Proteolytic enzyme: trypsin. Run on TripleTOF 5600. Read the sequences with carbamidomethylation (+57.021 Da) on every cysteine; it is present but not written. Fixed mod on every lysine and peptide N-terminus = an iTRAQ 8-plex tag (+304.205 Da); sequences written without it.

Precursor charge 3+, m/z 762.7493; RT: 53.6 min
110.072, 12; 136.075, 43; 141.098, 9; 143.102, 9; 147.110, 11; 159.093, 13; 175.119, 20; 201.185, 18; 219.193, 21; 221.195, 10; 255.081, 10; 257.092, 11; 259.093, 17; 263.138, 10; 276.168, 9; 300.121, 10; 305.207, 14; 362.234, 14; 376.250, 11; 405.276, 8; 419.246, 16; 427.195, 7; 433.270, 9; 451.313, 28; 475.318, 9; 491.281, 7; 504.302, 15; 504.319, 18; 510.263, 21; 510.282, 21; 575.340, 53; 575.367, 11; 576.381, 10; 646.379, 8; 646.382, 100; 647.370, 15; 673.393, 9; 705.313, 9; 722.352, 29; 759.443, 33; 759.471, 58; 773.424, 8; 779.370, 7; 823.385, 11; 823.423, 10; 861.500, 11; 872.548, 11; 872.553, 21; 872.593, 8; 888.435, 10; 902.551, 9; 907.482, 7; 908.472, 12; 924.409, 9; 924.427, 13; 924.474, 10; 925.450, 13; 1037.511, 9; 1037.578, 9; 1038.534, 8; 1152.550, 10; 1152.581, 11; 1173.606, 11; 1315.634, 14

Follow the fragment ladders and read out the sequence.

Charge 3+ and m/z 762.7493 put the neutral mass of the precursor at 2285.226 Da.

y ions in order from the C-terminus, measured from water plus a proton (19.018):
y1 175.119: +156.101 = R
y2 276.168: +101.049 = T
y4 510.263: +234.095 = tentatively A + Y, or F + S, or H + P, order unknown
y6 722.352: +212.089 = tentatively D + P, order unknown
y7 823.385: +101.033 = T
y8 924.427: +101.042 = T
y9 1037.511: +113.084 = L/I
y10 1152.550: +115.039 = D
Spacing between the final y ion and MH+: 1133.68 = a stretch that the mass alone does not identify

Starting from a proton (1.007), the b series reads from the N-terminus:
b1 362.234: +361.227 = G with the terminal +304.21
b2 433.270: +71.036 = A
b3 504.302: +71.032 = A
b4 575.340: +71.038 = A
b5 646.382: +71.042 = A
b6 759.471: +113.089 = L/I
b7 872.553: +113.082 = L/I

Across the two ladders, b 872.553 to the complement of y 1152.550: 262.14 = tentatively V + Y, order unknown

These steps get as far as GAAAALL[262.14]DLTT[212.089][234.095]TR, leaving the gaps open. Read L as L or I.

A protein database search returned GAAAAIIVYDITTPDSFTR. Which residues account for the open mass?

262.14 = VY (calculated 262.132)
212.089 = PD (calculated 212.080)
234.095 = SF (calculated 234.100)
Peptide mass: 2285.221 Da (calculated).

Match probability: 0.99
Peak annotations: 136.08 = imm(Y), 175.12 = y1, 263.14 = int VY, 276.17 = y2, 300.12 = int PDS, 362.23 = b1, 405.28 = a2, 433.27 = b2, 504.30 = b3, 510.26 = y4, 575.34 = b4, 646.38 = b5, 705.31 = y6-NH3, 722.35 = y6, 759.47 = b6, 823.39 = y7, 872.55 = b7, 924.43 = y8, 1037.51 = y9, 1152.55 = y10, 1315.63 = y11